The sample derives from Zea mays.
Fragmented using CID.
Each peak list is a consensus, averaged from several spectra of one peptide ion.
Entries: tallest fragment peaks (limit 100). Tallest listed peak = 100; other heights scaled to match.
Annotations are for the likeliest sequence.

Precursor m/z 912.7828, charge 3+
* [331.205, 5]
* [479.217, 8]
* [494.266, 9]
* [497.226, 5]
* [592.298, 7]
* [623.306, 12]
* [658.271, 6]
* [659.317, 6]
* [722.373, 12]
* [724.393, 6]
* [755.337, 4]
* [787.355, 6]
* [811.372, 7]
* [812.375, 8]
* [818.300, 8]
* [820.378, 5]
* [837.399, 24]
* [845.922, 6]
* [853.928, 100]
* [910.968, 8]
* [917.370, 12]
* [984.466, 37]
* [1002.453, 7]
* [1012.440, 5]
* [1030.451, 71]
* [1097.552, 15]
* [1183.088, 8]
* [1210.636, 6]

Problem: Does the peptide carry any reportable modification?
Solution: Yes, record carbamidomethylation on C7.

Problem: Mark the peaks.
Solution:
- y3 +VGR, 331.21
- y4 +Y, 494.27
- y5 +E, 623.31
- y6 +V, 722.37
- y7 +D, 837.40
- y8 +F, 984.47
- y9 +L, 1097.55
- y10 +L, 1210.64
- y15(2+), 853.93
- b6, 658.27
- b7 +C(cam), 818.30
- b8 +V, 917.37
- b9 +I, 1030.45
- y7-NH3, 820.38
- b9-H2O, 1012.44
- a9, 1002.45
- internal PPNST, 497.23

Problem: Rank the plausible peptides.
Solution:
1. GWEPTSC(cam)VIPPNSTLLFDVEYVGR - near certain, 99%

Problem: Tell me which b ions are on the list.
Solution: b6, b7, b8 and b9.

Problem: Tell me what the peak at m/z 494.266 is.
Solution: m/z 494.266: y4, the last 4 residues (YVGR), charge 1+.